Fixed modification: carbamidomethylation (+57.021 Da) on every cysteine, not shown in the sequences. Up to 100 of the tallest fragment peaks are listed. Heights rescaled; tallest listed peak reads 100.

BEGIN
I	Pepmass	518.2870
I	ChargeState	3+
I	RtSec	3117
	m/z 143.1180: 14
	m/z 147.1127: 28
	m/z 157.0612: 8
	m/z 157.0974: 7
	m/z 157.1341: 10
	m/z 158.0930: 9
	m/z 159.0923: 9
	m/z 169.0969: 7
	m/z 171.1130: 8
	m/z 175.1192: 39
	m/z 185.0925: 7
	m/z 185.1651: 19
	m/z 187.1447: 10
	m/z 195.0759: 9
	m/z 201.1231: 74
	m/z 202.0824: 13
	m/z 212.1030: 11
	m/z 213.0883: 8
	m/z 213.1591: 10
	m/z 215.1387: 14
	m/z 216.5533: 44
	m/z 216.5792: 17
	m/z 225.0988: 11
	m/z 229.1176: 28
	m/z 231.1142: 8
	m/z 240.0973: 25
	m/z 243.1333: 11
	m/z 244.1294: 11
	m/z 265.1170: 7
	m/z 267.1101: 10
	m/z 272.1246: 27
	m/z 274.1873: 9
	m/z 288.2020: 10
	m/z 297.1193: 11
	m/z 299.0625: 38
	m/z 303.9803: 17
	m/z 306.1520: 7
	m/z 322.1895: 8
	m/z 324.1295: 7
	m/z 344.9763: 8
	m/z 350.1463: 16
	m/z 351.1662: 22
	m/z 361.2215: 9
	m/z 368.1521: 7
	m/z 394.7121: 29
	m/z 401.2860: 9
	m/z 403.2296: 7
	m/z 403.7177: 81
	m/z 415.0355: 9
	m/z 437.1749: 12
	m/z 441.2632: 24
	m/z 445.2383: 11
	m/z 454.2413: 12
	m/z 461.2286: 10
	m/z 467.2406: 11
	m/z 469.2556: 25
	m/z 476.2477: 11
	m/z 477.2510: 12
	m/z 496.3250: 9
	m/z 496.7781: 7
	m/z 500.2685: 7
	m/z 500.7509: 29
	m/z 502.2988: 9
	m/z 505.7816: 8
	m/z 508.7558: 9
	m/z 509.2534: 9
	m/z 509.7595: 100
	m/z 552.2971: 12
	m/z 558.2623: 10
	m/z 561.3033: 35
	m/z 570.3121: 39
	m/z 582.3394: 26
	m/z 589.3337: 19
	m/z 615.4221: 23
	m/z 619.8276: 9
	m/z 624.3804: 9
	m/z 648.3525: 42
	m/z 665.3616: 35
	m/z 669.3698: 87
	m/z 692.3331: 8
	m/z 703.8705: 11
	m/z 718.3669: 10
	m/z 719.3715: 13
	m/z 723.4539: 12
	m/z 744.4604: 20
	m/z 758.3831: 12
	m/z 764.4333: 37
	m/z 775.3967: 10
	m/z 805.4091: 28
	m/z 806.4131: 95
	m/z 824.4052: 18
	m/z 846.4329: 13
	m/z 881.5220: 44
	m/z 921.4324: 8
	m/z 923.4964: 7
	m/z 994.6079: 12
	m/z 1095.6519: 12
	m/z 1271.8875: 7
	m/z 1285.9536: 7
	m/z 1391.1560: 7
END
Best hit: NSAGQTLSAVQLHVK
Est. probability: 90%
Formula: C66H113N21O22; Calculated monoisotopic mass: 1551.8369 Da; Precursor error: +1.5 ppm; Bond coverage: 8 of 14; Neutral mass: 1551.839 Da
Explained peaks:
mz,ion
881.5220,y8
147.1127,y1
441.2632,y8²⁺
202.0824,b2
723.4539,y6
1095.6519,y10
994.6079,y9
703.8705,b14²⁺
624.3804,y5
496.3250,y4

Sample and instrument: The specimen is from Bos taurus. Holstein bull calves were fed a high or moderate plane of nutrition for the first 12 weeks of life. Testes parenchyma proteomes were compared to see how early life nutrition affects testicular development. Testis tissue homogenized, digested with PreOmics iST kit; label-free DDA on Q Exactive HF-X with M-Class UPLC, C18 column, 85 min gradient. Sample details: material: testes parenchyma. Digestion enzyme: trypsin. Note that fragmentation was by HCD.